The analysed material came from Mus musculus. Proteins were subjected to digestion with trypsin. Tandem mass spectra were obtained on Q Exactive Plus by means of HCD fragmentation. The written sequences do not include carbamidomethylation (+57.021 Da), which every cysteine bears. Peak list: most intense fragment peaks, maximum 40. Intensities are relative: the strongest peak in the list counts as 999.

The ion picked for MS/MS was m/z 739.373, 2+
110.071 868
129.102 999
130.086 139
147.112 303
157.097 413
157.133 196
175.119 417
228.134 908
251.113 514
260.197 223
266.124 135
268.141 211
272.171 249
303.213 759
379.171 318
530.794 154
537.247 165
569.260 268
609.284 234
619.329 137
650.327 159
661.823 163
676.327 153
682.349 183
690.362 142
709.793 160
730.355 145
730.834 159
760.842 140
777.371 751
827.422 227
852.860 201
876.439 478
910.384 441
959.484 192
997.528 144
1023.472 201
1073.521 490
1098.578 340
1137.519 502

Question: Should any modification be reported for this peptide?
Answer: Yes, the following: oxidation on M6.

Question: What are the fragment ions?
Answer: 129.102 is a2, 157.097 is b2, 175.119 is y1, 228.134 is b3, 303.213 is y2, 569.260 is y9^2, 676.327 is y5, 730.355 is prec-H2O^2, 777.371 is y6, 876.439 is y7, 1023.472 is y8, 1073.521 is y9-CH4SO, 1137.519 is y9

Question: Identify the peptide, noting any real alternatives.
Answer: GVAINM[+15.9949]VTEEDKR (99%)

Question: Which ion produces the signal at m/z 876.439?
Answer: m/z 876.439 is due to y7, that is, the last 7 residues (VTEEDKR), charge 1+.

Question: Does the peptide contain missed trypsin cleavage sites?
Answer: Yes; the enzyme missed 1, after K12.

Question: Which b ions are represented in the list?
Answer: b2 and b3.